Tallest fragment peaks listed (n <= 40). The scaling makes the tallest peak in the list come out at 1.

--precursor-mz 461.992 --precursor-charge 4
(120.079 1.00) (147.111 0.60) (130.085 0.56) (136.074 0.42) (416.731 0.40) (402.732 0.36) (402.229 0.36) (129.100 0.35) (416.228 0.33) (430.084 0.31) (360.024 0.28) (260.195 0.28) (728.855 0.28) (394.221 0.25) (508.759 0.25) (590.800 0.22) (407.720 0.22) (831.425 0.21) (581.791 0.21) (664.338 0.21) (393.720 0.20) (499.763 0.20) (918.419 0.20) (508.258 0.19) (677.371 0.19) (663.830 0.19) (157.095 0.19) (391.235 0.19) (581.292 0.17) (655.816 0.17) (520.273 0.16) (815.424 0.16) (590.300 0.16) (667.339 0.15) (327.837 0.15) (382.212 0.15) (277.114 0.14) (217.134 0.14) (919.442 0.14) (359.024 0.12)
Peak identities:
147.11: y1
260.20: y2
391.24: y3
520.27: y4
667.34: y5
416.23: b7^2
129.10: y1-H2O
130.09: y1-NH3
382.21: b3-NH3
677.37: b6-NH3
407.72: b7-NH3^2
581.29: b10-NH3^2
277.11: int. FE
120.08: immonium F
136.07: immonium Y
581.79: b10-NH3^2 M+1
Likeliest peptide: KRNPPTHPSYFEMIK
Estimated confidence: 90%
Alternative assignments: nothing close
Formula: C84H129N23O22S | Calculated mass: 1843.9403 Da | Matched intensity: 49% | Cleavages seen: 6 of 14 | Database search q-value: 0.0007 | Precursor neutral mass: 1843.939 Da

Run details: Recorded for this sample: organism: Nicotiana benthamiana. Digestion enzyme: trypsin. Spectra were acquired by HCD fragmentation; the instrument was Orbitrap Exploris 480.